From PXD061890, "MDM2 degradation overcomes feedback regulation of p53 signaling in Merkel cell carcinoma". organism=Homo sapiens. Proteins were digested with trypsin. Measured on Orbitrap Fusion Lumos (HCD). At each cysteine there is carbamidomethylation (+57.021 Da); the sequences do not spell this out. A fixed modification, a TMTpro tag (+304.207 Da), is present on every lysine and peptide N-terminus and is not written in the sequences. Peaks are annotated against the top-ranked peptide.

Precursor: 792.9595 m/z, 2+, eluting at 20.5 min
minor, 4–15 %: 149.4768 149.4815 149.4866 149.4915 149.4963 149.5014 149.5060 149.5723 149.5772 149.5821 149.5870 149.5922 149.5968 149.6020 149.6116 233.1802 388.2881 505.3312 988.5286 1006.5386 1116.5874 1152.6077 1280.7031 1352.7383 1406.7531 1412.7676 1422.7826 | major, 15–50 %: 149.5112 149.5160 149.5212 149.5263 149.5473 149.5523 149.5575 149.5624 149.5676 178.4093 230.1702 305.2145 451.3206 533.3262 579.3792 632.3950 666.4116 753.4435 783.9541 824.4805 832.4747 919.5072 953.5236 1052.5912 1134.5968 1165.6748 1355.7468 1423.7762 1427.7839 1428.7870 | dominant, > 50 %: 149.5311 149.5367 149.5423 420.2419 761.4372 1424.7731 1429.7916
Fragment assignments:
451.32 → y1 +K
579.38 → y2 +Q
666.41 → y3 +S
753.44 → y4 +S
824.48 → y5 +A
953.52 → y6 +E
1052.59 → y7 +V
1165.67 → y8 +I
420.24 → b1 +D
533.33 → b2 +I
632.40 → b3 +V
761.44 → b4 +E
832.47 → b5 +A
919.51 → b6 +S
1006.54 → b7 +S
1134.60 → b8 +Q
988.53 → b7-H2O
1116.59 → b8-H2O
505.33 → a2
783.95 → precursor-H2O²⁺
305.21 → tag ion
Leading candidate: DIVEASSQK
Probability correct: 0.99
Molecular formula: C56[13C]14H119N13[15N]4O23 | Precursor error: +1.8 ppm | Protein: Cap-specific mRNA (nucleoside-2'-O-)-methyltransferase 1 (CMTR1, Q8N1G2) | Position in protein: 115-123 | Taxon: Homo sapiens | Order taken from the database: none